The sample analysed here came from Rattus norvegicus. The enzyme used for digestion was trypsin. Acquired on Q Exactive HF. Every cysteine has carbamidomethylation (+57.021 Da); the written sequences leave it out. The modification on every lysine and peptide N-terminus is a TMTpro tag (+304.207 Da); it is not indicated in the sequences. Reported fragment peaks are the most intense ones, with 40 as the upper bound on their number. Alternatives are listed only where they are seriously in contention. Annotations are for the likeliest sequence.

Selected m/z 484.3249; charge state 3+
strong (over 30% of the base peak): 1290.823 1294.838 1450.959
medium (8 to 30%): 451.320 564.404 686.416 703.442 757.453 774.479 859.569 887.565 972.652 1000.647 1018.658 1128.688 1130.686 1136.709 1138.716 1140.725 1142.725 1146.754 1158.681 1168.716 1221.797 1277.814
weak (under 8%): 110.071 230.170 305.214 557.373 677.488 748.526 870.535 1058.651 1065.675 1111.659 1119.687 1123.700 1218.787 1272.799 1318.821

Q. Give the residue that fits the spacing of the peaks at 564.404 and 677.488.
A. The interval measures 113.084 and matches leucine or isoleucine (L/I), residue mass 113.084.

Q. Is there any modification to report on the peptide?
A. No modifications to list.

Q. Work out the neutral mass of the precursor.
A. Multiplying (m/z − 1.00728) by 3 gives a neutral mass of 1449.953 Da.

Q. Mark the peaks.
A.
1450.959,precursor
451.320,y1
887.565,b5
564.404,y2
1000.647,b6
757.453,b4-NH3
859.569,a5
972.652,a6
703.442,b3
686.416,b3-NH3
774.479,b4
870.535,b5-NH3
305.214,cleaved tag
677.488,y3
748.526,y4
557.373,b2-NH3

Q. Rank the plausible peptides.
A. RIEAILK
Confidence in the match: 0.90
Other possibilities: RLEALLK - 0.05
These differ only by I and L, which have the same mass.

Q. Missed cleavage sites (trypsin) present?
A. Uncut after R1; total 1.

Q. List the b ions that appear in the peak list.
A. b3, b4, b5 and b6.

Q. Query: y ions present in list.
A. y1, y2, y3 and y4.